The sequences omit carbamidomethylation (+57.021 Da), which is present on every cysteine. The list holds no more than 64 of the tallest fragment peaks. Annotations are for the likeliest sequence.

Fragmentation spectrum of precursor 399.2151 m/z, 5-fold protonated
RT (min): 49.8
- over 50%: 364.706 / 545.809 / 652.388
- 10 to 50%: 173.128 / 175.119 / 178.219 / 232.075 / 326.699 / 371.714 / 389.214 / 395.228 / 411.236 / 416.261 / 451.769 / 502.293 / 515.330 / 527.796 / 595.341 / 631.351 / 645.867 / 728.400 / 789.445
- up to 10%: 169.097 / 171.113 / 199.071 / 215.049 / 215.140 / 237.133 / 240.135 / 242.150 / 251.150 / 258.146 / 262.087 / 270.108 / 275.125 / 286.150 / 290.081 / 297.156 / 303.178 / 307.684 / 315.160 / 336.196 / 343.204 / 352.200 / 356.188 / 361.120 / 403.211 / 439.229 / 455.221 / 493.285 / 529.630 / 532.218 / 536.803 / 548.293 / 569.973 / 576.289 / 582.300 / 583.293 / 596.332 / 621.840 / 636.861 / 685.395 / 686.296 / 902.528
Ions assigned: {"175.12": "y1 +R", "303.18": "y2 +Q", "416.26": "y3 +L", "515.33": "y4 +V", "652.39": "y5 +H", "326.70": "y5++", "789.45": "y6 +H", "395.23": "y6++", "902.53": "y7 +L", "451.77": "y7++", "502.29": "y8++ +T", "545.81": "y9++ +S", "595.34": "y10++ +V", "645.87": "y11++ +T", "171.11": "b2 +VA", "286.15": "y2-NH3", "493.29": "y8-H2O++", "536.80": "y9-H2O++", "636.86": "y11-H2O++", "215.14": "internal-TL", "232.08": "internal-AC", "237.13": "internal-HV", "242.15": "internal-LQ", "251.15": "internal-LH", "262.09": "internal-CE-CO", "275.13": "internal-HH", "290.08": "internal-CE", "352.20": "internal-TLH", "361.12": "internal-ACE", "439.23": "internal-STLH", "532.22": "internal-CEK(+114.04)"}
Top candidate: VACEK(+114.04)TVSTLHHVLQR (prob. 99%)
Mods: a diglycine remnant of ubiquitin on K5
Formula: C84H142N28O26S
Monoisotopic mass: 1991.0371 Da
Precursor mass error: +1.0 ppm
Explained intensity: 57%
Bonds covered: 12 of 15
Source protein: Pyridoxal kinase (PDXK, O00764)
Position in protein: 254-269
Order taken from the database: V1-A2, C3-K5

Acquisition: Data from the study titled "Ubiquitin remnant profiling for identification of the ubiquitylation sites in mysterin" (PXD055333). The sample was obtained from Homo sapiens. Recorded for this sample: strain: HEK293T; material: cells; genotype: mysterin wild type overexpression; extract: K-ε-GG ubiquitin remnant peptide enrichment. The digest was prepared with trypsin. Which instrument and fragmentation? Orbitrap Fusion Lumos and HCD.